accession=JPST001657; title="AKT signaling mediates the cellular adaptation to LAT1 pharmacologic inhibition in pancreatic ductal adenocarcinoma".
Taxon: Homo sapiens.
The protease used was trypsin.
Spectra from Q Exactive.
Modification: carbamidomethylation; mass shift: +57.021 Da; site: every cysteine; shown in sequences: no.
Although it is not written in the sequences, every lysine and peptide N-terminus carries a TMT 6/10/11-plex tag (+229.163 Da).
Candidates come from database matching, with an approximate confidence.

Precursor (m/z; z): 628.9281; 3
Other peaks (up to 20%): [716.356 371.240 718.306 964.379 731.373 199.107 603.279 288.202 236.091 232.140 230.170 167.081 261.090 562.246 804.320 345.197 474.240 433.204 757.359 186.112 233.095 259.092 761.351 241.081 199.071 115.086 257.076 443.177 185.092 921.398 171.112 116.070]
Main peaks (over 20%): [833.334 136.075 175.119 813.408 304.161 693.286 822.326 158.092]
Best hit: N(deam)EEDDMVEMEEER, 0.99
PTMs: deamidation on N1
Molecular formula: C71[13C]4H118N17[15N]O34S2
Monoisotopic mass: 1883.7604 Da
Precursor error: +1.1 ppm
Share of listed intensity explained: 57%
Bonds covered: 12 of 12
Protein match: Nucleobindin-2 (NUCB2, P80303)
Residues: 282-294
Observed mass: 1883.762 Da
Peak annotations:
y1-NH3: 158.092
y1: 175.119
whole tag: 230.170
EM-CO internal: 233.095
EE-H2O internal: 241.081
EE internal: 259.092
EM internal: 261.090
y2: 304.161
b1: 345.197
y3: 433.204
b2: 474.240
y4: 562.246
b3: 603.279
y5: 693.286
b4: 718.306
y6-H2O: 804.320
y6: 822.326
b5: 833.334
y7: 921.398
b6: 964.379